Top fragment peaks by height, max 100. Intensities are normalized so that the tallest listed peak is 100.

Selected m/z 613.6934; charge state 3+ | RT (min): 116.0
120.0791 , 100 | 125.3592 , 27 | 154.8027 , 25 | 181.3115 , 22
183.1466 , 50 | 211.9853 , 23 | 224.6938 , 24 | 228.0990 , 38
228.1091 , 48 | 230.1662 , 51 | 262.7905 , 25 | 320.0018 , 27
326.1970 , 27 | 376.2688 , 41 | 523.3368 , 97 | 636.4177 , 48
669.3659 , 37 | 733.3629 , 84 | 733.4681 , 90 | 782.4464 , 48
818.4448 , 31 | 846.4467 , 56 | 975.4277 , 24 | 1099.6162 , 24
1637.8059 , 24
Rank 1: [+229.1629]-M[+15.9949]LENIFLPLFK[+229.1629] (confidence 0.99)
Mods: a TMT 6/10/11-plex tag on the N-terminus, oxidation on M1 and a TMT 6/10/11-plex tag on K11; Calculated monoisotopic mass: 1838.0782 Da; Mass error: -10.7 ppm; Explained intensity: 60%; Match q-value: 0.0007; Protein: AMP deaminase 3 (Ampd3, O08739); Protein positions: 491-501; Residues the ladder does not order: M1-N4, F6-L7
Labelled peaks: immonium F at 120.0791, y2 at 523.3368, y4 at 733.4681, b4 at 733.3629, b5 at 846.4467, whole tag at 230.1662, b5-CH4SO at 782.4464, y3 at 636.4177, y1 at 376.2688, b4-CH4SO at 669.3659

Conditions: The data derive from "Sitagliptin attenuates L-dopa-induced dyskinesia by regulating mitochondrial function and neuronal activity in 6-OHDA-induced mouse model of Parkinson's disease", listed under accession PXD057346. The sample originates from Mus musculus. The study tests whether sitagliptin, an antidiabetic drug, reduces L-dopa-induced dyskinesia in a mouse model of Parkinson's disease made by unilateral 6-OHDA lesion. Lesioned mice received L-dopa with vehicle or with sitagliptin for 11 days, and striatal proteomes were compared by TMT 11-plex labelling with high-pH fractionation. The protein sample was treated with trypsin for digestion. Fragment spectra were generated by HCD and measured on Orbitrap Exploris 240.